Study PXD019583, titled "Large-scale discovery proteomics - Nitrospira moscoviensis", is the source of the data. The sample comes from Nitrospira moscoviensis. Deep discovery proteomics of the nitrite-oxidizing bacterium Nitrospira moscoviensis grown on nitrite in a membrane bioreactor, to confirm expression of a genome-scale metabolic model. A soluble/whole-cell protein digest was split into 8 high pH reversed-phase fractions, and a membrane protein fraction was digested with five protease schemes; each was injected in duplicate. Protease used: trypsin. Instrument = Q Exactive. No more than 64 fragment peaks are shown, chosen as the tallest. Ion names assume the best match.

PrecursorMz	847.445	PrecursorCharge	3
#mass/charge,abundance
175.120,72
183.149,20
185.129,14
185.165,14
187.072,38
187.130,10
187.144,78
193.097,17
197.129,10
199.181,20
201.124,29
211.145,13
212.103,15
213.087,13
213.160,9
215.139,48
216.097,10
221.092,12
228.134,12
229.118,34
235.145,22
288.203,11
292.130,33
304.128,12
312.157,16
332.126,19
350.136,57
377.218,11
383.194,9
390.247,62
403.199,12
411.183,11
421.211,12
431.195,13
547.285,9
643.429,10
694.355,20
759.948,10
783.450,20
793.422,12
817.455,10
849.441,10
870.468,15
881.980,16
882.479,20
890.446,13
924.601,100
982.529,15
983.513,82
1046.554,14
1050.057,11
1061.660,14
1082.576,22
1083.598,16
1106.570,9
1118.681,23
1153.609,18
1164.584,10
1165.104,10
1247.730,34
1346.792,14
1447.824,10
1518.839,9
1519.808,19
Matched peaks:
175.12,y(1)
187.07,b(2)
288.20,y(2)
332.13,b(3)-H2O
350.14,b(3)
431.20,b(4)-H2O
643.43,y(5)
759.95,y(14)^2
817.46,y(15)^2
881.98,y(16)^2
882.48,y(16)^2 13C
924.60,y(8)
1046.55,y(19)^2
1061.66,y(9)
1118.68,y(10)
1247.73,y(11)
1346.79,y(12)
Top candidate: EGYVETVEDATVEGHPALKVQLR - high, 90%
Modified residues: none
Formula: C111H178N30O38
Calculated monoisotopic mass: 2539.2918 Da
Bond coverage: 14 of 22
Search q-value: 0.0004
Protein: Small ribosomal subunit protein uS8 (rpsH, A0A0K2G9M0)
Location: 42-64
Measured neutral mass: 2539.313 Da
Residues the ladder does not order: E1-G2, E5-V7, A10-T11, P16-L18, K19-Q21